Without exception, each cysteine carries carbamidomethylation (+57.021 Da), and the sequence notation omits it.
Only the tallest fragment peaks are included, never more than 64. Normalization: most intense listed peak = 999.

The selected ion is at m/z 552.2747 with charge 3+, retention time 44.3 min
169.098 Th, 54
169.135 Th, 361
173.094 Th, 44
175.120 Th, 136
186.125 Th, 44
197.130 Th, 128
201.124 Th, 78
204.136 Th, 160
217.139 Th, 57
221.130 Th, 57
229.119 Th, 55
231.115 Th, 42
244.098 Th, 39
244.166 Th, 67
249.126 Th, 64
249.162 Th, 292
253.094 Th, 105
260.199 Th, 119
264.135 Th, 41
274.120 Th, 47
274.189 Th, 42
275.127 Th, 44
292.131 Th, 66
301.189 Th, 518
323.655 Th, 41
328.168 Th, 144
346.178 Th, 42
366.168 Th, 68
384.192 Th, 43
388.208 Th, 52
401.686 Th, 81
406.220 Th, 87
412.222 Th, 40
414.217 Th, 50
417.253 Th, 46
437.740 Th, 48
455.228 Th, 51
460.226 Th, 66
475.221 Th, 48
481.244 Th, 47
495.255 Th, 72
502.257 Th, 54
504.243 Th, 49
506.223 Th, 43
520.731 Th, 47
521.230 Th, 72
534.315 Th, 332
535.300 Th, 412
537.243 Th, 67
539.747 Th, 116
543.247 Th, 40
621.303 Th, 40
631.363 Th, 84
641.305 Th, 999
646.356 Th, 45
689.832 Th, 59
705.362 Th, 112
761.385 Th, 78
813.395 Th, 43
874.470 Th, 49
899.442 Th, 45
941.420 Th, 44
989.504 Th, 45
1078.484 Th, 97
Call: YIHDQVGHGAFEPGK
ID confidence: firm
Modifications: none
Precursor error: +7.4 ppm
Share of listed intensity explained: 23%
Bonds covered: 8 of 14
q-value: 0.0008
Observed mass: 1653.802 Da
Matched peaks: 204.14 (y2+ +GK); 301.19 (y3+ +P); 705.36 (y7+); 899.44 (y9+ +GH); 621.30 (y12++ +DQV); 689.83 (y13++ +H); 460.23 (y13+++); 414.22 (b3+ +YIH); 813.40 (b7+); 504.24 (b9++ +HG); 186.13 (y2-H2O+); 412.22 (y4-H2O+); 249.16 (a2+)

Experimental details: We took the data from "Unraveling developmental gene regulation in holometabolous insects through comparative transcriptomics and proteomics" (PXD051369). The sample was sourced from Bombyx mori. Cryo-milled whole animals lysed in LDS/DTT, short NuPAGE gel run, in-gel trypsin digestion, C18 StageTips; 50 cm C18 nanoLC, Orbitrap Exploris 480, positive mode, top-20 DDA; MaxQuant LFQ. Conditions of this sample: material: whole animal; time: egg, freshly laid (white); stage: egg. Cleaved with trypsin. Precursors were fragmented using HCD; instrument: Orbitrap Exploris 480.